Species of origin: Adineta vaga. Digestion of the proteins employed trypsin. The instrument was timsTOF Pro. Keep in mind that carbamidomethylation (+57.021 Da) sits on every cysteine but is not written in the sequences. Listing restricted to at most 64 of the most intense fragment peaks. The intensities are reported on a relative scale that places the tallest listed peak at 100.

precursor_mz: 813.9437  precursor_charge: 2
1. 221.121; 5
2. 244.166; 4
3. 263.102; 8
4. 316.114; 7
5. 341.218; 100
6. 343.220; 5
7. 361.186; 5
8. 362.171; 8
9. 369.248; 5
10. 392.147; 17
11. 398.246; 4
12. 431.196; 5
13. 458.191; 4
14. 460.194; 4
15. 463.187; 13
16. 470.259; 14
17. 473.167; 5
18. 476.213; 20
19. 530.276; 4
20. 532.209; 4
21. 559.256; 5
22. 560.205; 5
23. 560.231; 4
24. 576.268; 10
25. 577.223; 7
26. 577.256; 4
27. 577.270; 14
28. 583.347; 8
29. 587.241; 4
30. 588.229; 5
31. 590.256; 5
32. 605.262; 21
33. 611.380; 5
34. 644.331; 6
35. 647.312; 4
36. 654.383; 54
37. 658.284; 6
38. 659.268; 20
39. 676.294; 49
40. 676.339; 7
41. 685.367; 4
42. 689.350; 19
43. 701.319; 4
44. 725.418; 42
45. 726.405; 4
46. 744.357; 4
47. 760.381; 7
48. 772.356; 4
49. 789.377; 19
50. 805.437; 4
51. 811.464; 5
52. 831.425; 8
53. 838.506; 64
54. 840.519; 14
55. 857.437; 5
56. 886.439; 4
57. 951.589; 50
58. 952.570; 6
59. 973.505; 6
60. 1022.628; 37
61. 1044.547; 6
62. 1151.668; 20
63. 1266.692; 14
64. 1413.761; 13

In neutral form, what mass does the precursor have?
That works out to 1625.873 Da: (m/z − 1.00728) × 2.

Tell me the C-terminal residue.
Lysine (K)

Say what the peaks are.
244.166 y2 +PK | 341.218 y3 +P | 470.259 y4 +E | 583.347 y5 +L | 654.383 y6 +A | 725.418 y7 +A | 838.506 y8 +L | 951.589 y9 +I | 1022.628 y10 +A | 1151.668 y11 +E | 1266.692 y12 +D | 1413.761 y13 +F | 361.186 b3 +NVF | 476.213 b4 +D | 605.262 b5 +E | 676.294 b6 +A | 789.377 b7 +I | 973.505 b9 +LA | 1044.547 b10 +A | 587.241 b5-H2O | 588.229 b5-NH3 | 658.284 b6-H2O | 659.268 b6-NH3 | 772.356 b7-NH3 | 805.437 p-NH3^2+ | 263.102 int. FD | 316.114 int. DEA | 362.171 int. VFD | 369.248 int. AILA | 392.147 int. FDE

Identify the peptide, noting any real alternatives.
NVFDEAILAALEPPK
P(correct): 0.99
Lower-ranked matches: none close

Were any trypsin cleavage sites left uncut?
The peptide contains none.

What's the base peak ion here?
m/z 341.218 is due to y3, that is, the last 3 residues (PPK), charge 1+.